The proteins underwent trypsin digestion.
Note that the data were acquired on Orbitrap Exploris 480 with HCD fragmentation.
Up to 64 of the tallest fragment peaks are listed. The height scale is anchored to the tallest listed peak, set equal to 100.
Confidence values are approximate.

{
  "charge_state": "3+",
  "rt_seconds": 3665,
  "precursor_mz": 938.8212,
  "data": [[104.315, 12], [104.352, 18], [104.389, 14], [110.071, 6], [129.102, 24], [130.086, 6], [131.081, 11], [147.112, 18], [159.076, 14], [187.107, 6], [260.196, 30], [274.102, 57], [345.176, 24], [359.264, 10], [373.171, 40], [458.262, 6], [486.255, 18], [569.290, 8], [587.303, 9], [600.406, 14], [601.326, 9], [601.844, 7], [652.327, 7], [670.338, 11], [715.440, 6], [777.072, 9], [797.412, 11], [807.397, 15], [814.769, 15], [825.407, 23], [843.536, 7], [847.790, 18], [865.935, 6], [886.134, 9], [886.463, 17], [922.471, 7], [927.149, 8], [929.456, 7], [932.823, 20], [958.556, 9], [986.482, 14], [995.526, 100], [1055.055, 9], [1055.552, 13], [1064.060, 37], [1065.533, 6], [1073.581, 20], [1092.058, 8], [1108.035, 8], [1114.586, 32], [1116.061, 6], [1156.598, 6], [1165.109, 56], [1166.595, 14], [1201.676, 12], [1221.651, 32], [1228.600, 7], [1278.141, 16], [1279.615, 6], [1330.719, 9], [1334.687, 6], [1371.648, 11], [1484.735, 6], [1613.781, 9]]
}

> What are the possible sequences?
1. SADVLTTHPAGSYALEKDDKDQLVLK: high, 99%

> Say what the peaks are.
995.526 [y18++] | 274.102 [b3] | 1165.109 [y21++] | 373.171 [b4] | 1064.060 [y19++] | 1114.586 [y20++] | 1221.651 [y22++] | 260.196 [y2] | 129.102 [y1-H2O] | 345.176 [a4] | 825.407 [b8] | 1073.581 [y9] | 932.823 [precursor-H2O+++] | 847.790 [y23+++] | 486.255 [b5] | 147.112 [y1] | 886.463 [y24+++ isotope] | 1278.141 [b24++] | 807.397 [b16++] | 600.406 [y5] | 986.482 [b19++] | 159.076 [b2] | 1055.552 [y19-H2O++ isotope] | 1201.676 [y10] | 670.338 [b7-H2O] | 131.081 [a2] | 1371.648 [b14] | 797.412 [a8] | 359.264 [y3] | 1613.781 [b16] | 1330.719 [y11] | 886.134 [y24+++] | 1055.055 [y19-H2O++] | 958.556 [y8] | 587.303 [b6] | 1108.035 [b21++] | 569.290 [b12++] | 843.536 [y7] | 922.471 [b9] | 1228.600 [b23++] | 1334.687 [b25++] | 130.086 [y1-NH3] | 1156.598 [y21-NH3++] | 110.071 [H immonium] | 1484.735 [b15] | 458.262 [a5] | 715.440 [y6]